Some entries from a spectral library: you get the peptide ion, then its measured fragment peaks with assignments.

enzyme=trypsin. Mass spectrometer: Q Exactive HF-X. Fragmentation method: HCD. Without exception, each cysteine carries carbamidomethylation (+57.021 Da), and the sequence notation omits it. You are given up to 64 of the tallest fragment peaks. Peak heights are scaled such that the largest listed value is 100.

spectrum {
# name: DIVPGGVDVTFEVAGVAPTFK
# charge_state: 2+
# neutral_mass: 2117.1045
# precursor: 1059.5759
m/z | интенсивность | отнесение
115.088 | 6 | 
120.083 | 6 | immonium F
129.104 | 8 | y1-H2O
147.115 | 13 | y1
155.084 | 7 | int PG
199.184 | 8 | 
201.126 | 67 | a2
212.106 | 17 | int PGG
226.122 | 55 | 
229.121 | 96 | b2
283.181 | 28 | 
294.185 | 27 | y2
311.176 | 35 | int VPGG
328.194 | 16 | b3
339.208 | 40 | 
365.224 | 23 | 
380.198 | 19 | 
408.194 | 23 | 
426.204 | 61 | int PGGVD
452.293 | 10 | 
474.278 | 7 | y4-H2O
478.309 | 8 | 
486.280 | 13 | 
492.288 | 74 | y4
497.279 | 9 | 
507.263 | 6 | 
525.274 | 23 | int PGGVDV
563.327 | 55 | y5
565.384 | 6 | 
608.314 | 8 | 
626.323 | 12 | 
719.419 | 30 | y7
790.458 | 32 | y8
857.465 | 6 | 
886.978 | 7 | y18-H2O^2
889.527 | 17 | y9
895.983 | 100 | y18^2
902.439 | 11 | 
937.517 | 6 | 
938.010 | 10 | 
945.521 | 11 | y19^2
946.025 | 22 | y19^2 13C
946.522 | 66 | 
1001.510 | 13 | 
1018.571 | 21 | y10
1034.579 | 16 | 
1035.581 | 18 | 
1072.550 | 9 | 
1133.647 | 8 | 
1134.647 | 9 | 
1165.641 | 24 | y11
1228.643 | 10 | 
1266.690 | 42 | y12
1299.679 | 11 | 
1318.725 | 8 | 
1319.729 | 12 | 
1365.760 | 14 | y13
1405.763 | 11 | 
1406.767 | 21 | 
1480.790 | 20 | y14
1552.830 | 7 | 
1553.841 | 19 | 
1666.928 | 10 | 
1790.969 | 21 | y18
}
Confidence: secure

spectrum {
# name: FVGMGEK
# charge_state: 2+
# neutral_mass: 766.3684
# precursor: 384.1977
m/z | интенсивность | отнесение
102.057 | 2 | immonium E
103.056 | 2 | 
107.051 | 5 | 
110.073 | 3 | 
113.073 | 2 | 
120.083 | 100 | immonium F
123.028 | 4 | 
129.104 | 13 | y1-H2O
130.088 | 7 | y1-NH3
136.078 | 6 | 
139.023 | 58 | 
143.120 | 2 | 
147.115 | 14 | y1
155.018 | 4 | 
157.136 | 2 | 
161.077 | 2 | int GM-CO
166.034 | 2 | 
172.074 | 5 | 
173.095 | 2 | 
175.122 | 5 | 
180.105 | 2 | 
183.116 | 3 | 
185.132 | 2 | 
185.168 | 3 | 
187.074 | 5 | int GE
189.072 | 4 | int GM
193.104 | 2 | 
201.126 | 2 | 
211.057 | 4 | 
212.040 | 3 | 
217.137 | 2 | 
219.152 | 66 | a2
240.137 | 2 | 
246.094 | 4 | int GMG
247.148 | 7 | b2
249.164 | 2 | 
258.149 | 3 | y2-H2O
276.159 | 4 | y2
285.160 | 7 | 
286.094 | 2 | 
294.185 | 3 | 
315.169 | 2 | y3-H2O
333.182 | 15 | y3
342.696 | 2 | 
347.143 | 3 | 
350.056 | 18 | 
358.150 | 3 | 
367.084 | 3 | 
368.068 | 2 | 
375.138 | 4 | int GMGE
391.239 | 6 | 
417.734 | 2 | 
418.235 | 6 | 
441.253 | 2 | 
464.224 | 5 | y4
486.210 | 3 | 
492.228 | 3 | 
503.232 | 2 | y5-H2O
521.246 | 75 | y5
538.281 | 2 | 
556.292 | 5 | 
620.316 | 18 | y6
669.376 | 3 | 
738.409 | 2 | 
}
Confidence: secure

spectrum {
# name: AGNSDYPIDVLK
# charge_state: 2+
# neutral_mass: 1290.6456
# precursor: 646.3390
m/z | интенсивность | отнесение
101.073 | 11 | a2
104.055 | 31 | 
129.068 | 18 | b2
129.104 | 69 | y1-H2O
136.078 | 13 | immonium Y
145.099 | 10 | 
147.115 | 17 | y1
172.074 | 9 | 
173.095 | 10 | 
175.121 | 19 | 
188.076 | 20 | 
202.085 | 14 | 
215.142 | 20 | 
233.099 | 54 | 
243.112 | 19 | b3
260.200 | 17 | y2
261.094 | 62 | 
285.122 | 12 | 
288.207 | 10 | 
300.937 | 13 | 
301.155 | 13 | 
317.115 | 8 | int NSD
326.176 | 15 | int PID
330.144 | 10 | b4
344.133 | 15 | 
357.109 | 7 | 
359.269 | 13 | y3
362.143 | 21 | 
382.142 | 12 | 
389.257 | 21 | 
402.252 | 8 | 
410.136 | 8 | 
415.171 | 9 | 
420.756 | 8 | 
425.245 | 21 | int PIDV
427.163 | 8 | b5-H2O
428.149 | 14 | b5-NH3
445.174 | 9 | b5
474.300 | 14 | y4
482.266 | 8 | 
518.300 | 25 | 
524.800 | 31 | 
538.332 | 10 | int PIDVL
549.325 | 15 | 
591.213 | 7 | b6-NH3
627.851 | 7 | 
628.342 | 7 | 
631.386 | 59 | 
636.860 | 39 | 
662.411 | 17 | 
684.439 | 100 | y6
730.456 | 54 | 
791.454 | 30 | 
841.493 | 14 | 
847.504 | 43 | y7
858.516 | 48 | 
920.497 | 46 | 
929.554 | 36 | 
962.530 | 26 | y8
1030.602 | 60 | 
1032.582 | 6 | 
1048.590 | 13 | 
1049.572 | 26 | y9
1159.645 | 8 | 
}
Confidence: secure

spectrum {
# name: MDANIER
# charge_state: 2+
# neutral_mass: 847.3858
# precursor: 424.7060
m/z | интенсивность | отнесение
102.057 | 5 | immonium E
104.055 | 77 | immonium M
110.073 | 10 | 
112.088 | 5 | immonium R-NH3
115.089 | 14 | 
118.034 | 4 | 
120.082 | 6 | 
127.089 | 11 | 
129.104 | 40 | 
130.089 | 9 | 
136.064 | 17 | 
136.077 | 9 | 
140.084 | 19 | 
143.120 | 18 | 
147.115 | 11 | 
158.094 | 6 | y1-NH3
167.022 | 8 | 
171.115 | 7 | 
174.061 | 15 | 
175.093 | 7 | 
175.122 | 45 | y1
183.152 | 5 | 
186.090 | 7 | int AN
193.147 | 5 | 
201.072 | 23 | 
211.110 | 13 | 
217.655 | 5 | 
219.083 | 25 | a2
226.122 | 4 | 
247.078 | 38 | b2
253.133 | 5 | 
254.165 | 31 | 
255.147 | 15 | 
269.200 | 5 | 
272.175 | 6 | 
282.160 | 11 | 
287.139 | 6 | y2-NH3
292.181 | 5 | 
299.175 | 5 | int ANI
300.949 | 7 | 
304.165 | 11 | y2
309.206 | 13 | 
311.223 | 25 | 
318.116 | 7 | b3
327.218 | 30 | 
374.232 | 6 | 
374.734 | 19 | 
381.230 | 14 | 
382.251 | 25 | 
390.230 | 6 | 
396.278 | 5 | 
407.246 | 8 | 
408.245 | 11 | 
417.252 | 16 | y3
443.749 | 5 | 
514.270 | 6 | y4-NH3
531.295 | 25 | y4
602.335 | 79 | y5
647.334 | 11 | 
682.345 | 7 | 
699.357 | 5 | y6-H2O
700.341 | 5 | y6-NH3
717.363 | 100 | y6
727.347 | 5 | 
}
Confidence: secure

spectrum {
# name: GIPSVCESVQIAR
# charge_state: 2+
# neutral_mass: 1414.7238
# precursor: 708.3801
m/z | интенсивность | отнесение
120.083 | 65 | 
129.104 | 7 | 
143.120 | 12 | a2
147.115 | 8 | 
157.100 | 4 | 
167.084 | 5 | 
171.115 | 4 | b2
173.095 | 5 | 
175.122 | 6 | y1
185.095 | 12 | 
204.137 | 20 | 
219.152 | 5 | 
243.137 | 5 | 
246.159 | 4 | y2
247.112 | 11 | 
266.153 | 11 | 
284.166 | 5 | 
292.133 | 100 | 
300.941 | 6 | 
303.208 | 4 | 
318.150 | 5 | 
335.176 | 5 | 
363.171 | 11 | 
363.210 | 13 | 
373.191 | 5 | 
391.203 | 29 | 
417.217 | 9 | 
434.246 | 18 | 
444.234 | 14 | 
462.241 | 57 | 
476.253 | 5 | 
477.313 | 5 | 
477.803 | 4 | 
487.305 | 6 | y4
512.823 | 13 | 
514.306 | 16 | 
530.304 | 6 | 
547.333 | 8 | 
557.317 | 5 | 
562.358 | 21 | 
575.327 | 22 | 
586.810 | 5 | 
599.339 | 4 | 
614.325 | 4 | y11-H2O^2
623.325 | 83 | y11^2
635.895 | 5 | 
670.406 | 7 | 
673.408 | 10 | y6
688.418 | 4 | 
712.419 | 5 | 
727.430 | 76 | 
802.453 | 9 | y7
840.516 | 86 | 
856.450 | 5 | 
896.549 | 5 | 
901.537 | 11 | 
953.602 | 62 | 
962.486 | 27 | y8
1024.640 | 80 | 
1061.555 | 11 | y9
1123.707 | 13 | 
1148.590 | 10 | y10
1211.711 | 5 | 
1245.652 | 9 | y11
}
Confidence: secure

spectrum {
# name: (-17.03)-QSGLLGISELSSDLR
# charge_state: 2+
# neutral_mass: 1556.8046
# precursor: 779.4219
m/z | интенсивность | отнесение
100.715 | 4 | 
119.615 | 3 | 
119.727 | 1 | 
143.120 | 4 | int GL-CO
171.116 | 3 | int GL
175.121 | 9 | y1
191.088 | 4 | 
201.126 | 2 | int IS
219.083 | 3 | 
233.131 | 1 | 
244.097 | 1 | 
256.205 | 3 | 
258.149 | 1 | int SGL
267.173 | 2 | 
274.108 | 1 | 
284.200 | 2 | int GLL
288.207 | 37 | y2
300.914 | 1 | 
300.957 | 2 | 
323.177 | 1 | 
330.171 | 1 | int ISE
334.111 | 1 | 
341.186 | 64 | a4
369.182 | 77 | b4
371.234 | 1 | int SGLL
387.192 | 3 | int GISE
403.235 | 3 | y3
426.204 | 1 | 
454.272 | 12 | a5
462.172 | 1 | 
464.258 | 1 | b5-H2O
474.256 | 6 | 
476.254 | 1 | 
482.268 | 39 | b5
490.269 | 9 | y4
500.279 | 2 | 
511.296 | 6 | a6
521.279 | 3 | b6-H2O
539.290 | 70 | b6
577.302 | 24 | y5
595.337 | 2 | y11^2
624.381 | 6 | a7
652.375 | 10 | b7
690.387 | 20 | y6
721.398 | 2 | b8-H2O
739.398 | 1 | 
770.417 | 3 | parent-H2O^2
801.421 | 1 | y7-H2O
819.432 | 15 | y7
846.428 | 1 | 
847.420 | 1 | 
852.472 | 1 | 
879.974 | 1 | 
880.472 | 3 | 
888.457 | 4 | y8-H2O
906.465 | 100 | y8
959.501 | 1 | 
960.517 | 2 | 
1001.533 | 1 | y9-H2O
1019.551 | 15 | y9
1058.558 | 5 | y10-H2O
1076.572 | 86 | y10
1189.658 | 12 | y11
1373.747 | 1 | 
}
Confidence: secure